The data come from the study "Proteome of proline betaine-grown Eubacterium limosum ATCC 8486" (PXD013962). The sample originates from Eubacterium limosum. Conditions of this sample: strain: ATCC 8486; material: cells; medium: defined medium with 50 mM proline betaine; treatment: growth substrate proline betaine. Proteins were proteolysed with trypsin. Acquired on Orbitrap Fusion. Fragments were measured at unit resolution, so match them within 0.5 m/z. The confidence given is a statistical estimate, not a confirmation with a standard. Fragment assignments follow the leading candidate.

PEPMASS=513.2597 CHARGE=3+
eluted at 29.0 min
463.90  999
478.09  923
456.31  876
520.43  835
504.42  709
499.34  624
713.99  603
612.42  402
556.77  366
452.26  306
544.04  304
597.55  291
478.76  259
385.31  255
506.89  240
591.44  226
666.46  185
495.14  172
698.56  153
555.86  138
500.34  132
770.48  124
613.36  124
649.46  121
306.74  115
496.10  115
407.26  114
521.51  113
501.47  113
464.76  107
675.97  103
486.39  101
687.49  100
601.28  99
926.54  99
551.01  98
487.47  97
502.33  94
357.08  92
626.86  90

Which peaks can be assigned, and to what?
{"y3": 452.26, "y5": 666.46, "y7": 926.54, "y7++": 463.90, "y8++": 520.43, "y9++": 555.86, "y10++": 591.44, "y12++": 698.56, "b4": 357.08, "b6": 499.34, "b7": 612.42, "b7++": 306.74, "b11++": 544.04, "b6 iso1": 500.34, "b7 iso1": 613.36}

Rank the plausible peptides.
AADVAALPYDVYNR (secure, 99%)

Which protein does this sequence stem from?
DUF1015 domain-containing protein (B2M23_00265, A0AAC9W1J9), residues 17 to 30 (shared; other genes: 2).